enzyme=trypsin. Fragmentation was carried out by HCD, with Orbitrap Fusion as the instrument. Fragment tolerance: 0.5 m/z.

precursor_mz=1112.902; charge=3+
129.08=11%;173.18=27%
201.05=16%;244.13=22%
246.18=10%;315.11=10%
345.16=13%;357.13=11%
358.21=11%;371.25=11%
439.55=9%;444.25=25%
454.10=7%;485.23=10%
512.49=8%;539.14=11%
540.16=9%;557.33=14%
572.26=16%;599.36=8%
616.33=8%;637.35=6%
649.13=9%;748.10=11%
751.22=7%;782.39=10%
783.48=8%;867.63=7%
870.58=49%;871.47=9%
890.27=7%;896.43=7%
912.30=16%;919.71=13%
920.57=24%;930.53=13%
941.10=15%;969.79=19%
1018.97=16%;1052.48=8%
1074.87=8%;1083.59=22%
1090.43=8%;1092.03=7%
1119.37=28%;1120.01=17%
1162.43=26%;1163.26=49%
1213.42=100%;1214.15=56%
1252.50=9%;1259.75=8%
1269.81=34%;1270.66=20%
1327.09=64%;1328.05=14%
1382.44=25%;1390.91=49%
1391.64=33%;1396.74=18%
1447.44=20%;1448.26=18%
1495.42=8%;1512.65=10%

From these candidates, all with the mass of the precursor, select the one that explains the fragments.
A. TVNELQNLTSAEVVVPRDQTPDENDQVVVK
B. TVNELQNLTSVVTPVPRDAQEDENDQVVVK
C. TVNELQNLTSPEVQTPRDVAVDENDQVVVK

The answer is A, TVNELQNLTSAEVVVPRDQTPDENDQVVVK. b and y ions matched to peaks: 22 for A, 20 for B and 17 for C.

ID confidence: firm
Assigned peaks: 1213.42: y22 2+, 1327.09: y24 2+, 1390.91: y25 2+, 870.58: y15 2+, 1269.81: y23 2+, 1119.37: y20 2+, 173.18: y3 2+ or a2, 1162.43: y21 2+, 444.25: y4 or b4, 1083.59: y19 2+, 1447.44: y26 2+ or b26 2+, 969.79: y17 2+, 1018.97: y18 2+, 912.30: b8 or y8-H2O, 201.05: b2, 572.26: y5, 557.33: b5, 930.53: y8, 345.16: y3, 919.71: y16 2+, 129.08: y1-H2O, 539.14: b5-H2O, 246.18: y2, 315.11: b3, 782.39: b7-NH3, 1259.75: b23-H2O 2+